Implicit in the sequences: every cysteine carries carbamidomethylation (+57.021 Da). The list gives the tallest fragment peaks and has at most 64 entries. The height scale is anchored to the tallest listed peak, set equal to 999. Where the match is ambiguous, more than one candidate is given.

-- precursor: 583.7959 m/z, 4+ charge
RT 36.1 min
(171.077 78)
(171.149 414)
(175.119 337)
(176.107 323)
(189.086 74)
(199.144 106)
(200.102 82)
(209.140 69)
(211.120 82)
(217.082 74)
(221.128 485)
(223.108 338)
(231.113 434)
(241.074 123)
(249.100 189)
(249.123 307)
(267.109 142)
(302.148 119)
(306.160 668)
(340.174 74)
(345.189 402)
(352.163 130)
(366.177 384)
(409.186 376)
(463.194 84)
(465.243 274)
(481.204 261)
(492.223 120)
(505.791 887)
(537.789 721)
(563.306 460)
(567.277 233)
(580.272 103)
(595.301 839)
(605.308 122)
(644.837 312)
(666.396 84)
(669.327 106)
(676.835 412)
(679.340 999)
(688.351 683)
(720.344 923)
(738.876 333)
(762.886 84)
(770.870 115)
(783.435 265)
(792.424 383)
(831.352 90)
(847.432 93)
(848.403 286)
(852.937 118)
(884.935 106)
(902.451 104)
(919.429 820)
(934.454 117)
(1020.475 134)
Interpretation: VVEHVDITSYDARPIIDSM[Oxidation]R
Match probability: 99%
Mods: oxidation on M19; Share of listed intensity explained: 63%; Backbone bonds with an ion: 12 of 19; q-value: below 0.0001; Protein: Deoxyhypusine synthase-like protein (CC_0359, Q9AB72); Position in protein: 34-53; Observed mass: 2331.154 Da; Residues whose order the peaks leave open: E3-H4, A12-R13, P14-D17, S18-M19
Assignments: 175.119 y1, 409.186 y3, 847.432 y7, 537.789 y9²⁺, 595.301 y10²⁺, 676.835 y11²⁺, 720.344 y12²⁺, 770.870 y13²⁺, 884.935 y15²⁺, 934.454 y16²⁺, 199.144 b2, 465.243 b4, 679.340 b6, 340.174 b6²⁺, 792.424 b7, 345.189 y3-CH4SO, 783.435 y7-CH4SO, 505.791 y9-CH4SO²⁺, 563.306 y10-CH4SO²⁺, 644.837 y11-CH4SO²⁺, 688.351 y12-CH4SO²⁺, 738.876 y13-CH4SO²⁺, 171.149 a2, 352.163 internal HVD, 366.177 internal VEH, 481.204 internal EHVD
Likely co-fragmented peptide: FTAQDIADMR (2+), giving 249.123 b2, 306.160 y2, 492.223 y4, 605.308 y5, 919.429 y8, 1020.475 y9

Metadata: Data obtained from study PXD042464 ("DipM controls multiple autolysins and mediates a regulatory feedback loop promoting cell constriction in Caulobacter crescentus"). The biological source of the sample is Caulobacter vibrioides. Experimental condition: strain: NA1000 derivative; material: cells; extract: anti-FLAG co-immunoprecipitation after formaldehyde crosslinking. Protein digestion was performed with trypsin. Instrument and fragmentation method: Q Exactive Plus, HCD.